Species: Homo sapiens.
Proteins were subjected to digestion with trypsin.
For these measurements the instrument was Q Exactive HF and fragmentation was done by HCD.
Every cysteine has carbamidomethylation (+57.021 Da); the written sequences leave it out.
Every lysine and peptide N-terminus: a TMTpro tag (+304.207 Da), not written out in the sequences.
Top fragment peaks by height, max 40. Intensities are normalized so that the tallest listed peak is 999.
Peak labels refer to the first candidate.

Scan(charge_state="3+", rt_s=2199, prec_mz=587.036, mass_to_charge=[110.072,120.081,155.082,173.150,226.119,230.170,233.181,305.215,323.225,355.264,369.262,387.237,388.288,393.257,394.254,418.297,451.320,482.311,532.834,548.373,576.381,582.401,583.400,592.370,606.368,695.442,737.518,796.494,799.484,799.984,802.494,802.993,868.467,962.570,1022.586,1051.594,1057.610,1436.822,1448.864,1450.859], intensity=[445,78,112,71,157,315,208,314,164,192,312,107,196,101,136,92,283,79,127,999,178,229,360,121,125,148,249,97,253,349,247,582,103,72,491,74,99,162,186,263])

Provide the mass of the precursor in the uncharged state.
Mass (neutral) 1758.086 Da, computed as (m/z − 1.00728) × 3.

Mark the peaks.
451.32 is y1, 548.37 is y2, 695.44 is y3, 796.49 is y4, 1022.59 is y6, 737.52 is b1, 369.26 is b1(2+), 482.31 is b3(2+), 532.83 is b4(2+), 606.37 is b5(2+), 120.08 is Imm-F, 305.22 is whole tag

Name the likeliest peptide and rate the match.
KPETFPK 0.99

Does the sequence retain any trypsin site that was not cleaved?
No missed cleavages.